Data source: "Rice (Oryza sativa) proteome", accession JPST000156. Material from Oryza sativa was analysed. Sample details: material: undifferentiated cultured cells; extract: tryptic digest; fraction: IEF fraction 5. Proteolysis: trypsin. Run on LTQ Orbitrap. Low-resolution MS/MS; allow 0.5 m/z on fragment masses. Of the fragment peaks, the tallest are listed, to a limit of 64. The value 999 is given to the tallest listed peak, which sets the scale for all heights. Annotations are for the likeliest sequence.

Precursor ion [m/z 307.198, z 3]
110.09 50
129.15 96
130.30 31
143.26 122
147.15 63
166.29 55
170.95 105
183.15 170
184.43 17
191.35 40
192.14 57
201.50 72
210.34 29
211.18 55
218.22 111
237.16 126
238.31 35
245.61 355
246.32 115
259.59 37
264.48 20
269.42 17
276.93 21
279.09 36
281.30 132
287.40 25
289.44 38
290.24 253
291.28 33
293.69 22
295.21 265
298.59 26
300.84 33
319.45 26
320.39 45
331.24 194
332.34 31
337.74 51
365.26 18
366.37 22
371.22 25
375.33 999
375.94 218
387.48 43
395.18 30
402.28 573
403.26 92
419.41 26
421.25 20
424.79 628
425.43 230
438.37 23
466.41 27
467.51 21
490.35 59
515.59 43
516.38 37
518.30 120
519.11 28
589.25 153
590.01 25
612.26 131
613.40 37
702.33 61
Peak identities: immonium H = 110.09 | y1-H2O = 129.15 | y1 = 147.15 | b2 = 170.95 | y2 = 218.22 | b3-H2O = 290.24 | b6²⁺ = 295.21 | y3 = 331.24 | y7²⁺ = 375.33 | y4 = 402.28 | y4 iso1 = 403.26 | y8²⁺ = 424.79 | b5 = 518.30 | b5 iso1 = 519.11 | b6 = 589.25 | y6 = 612.26 | y6 iso1 = 613.40 | b7 = 702.33
Best hit: AVHPIALAK
ID confidence: 0.99
Modified residues: none | Chemical formula: C43H74N12O10 | Intensity explained: 59% | Bonds covered: 7 of 8 | From protein: dihydropyrimidine dehydrogenase (NADP(+)) (Os02g0736400, A0A0A0QMT3) | Species: Oryza sativa | Neutral mass: 918.572 Da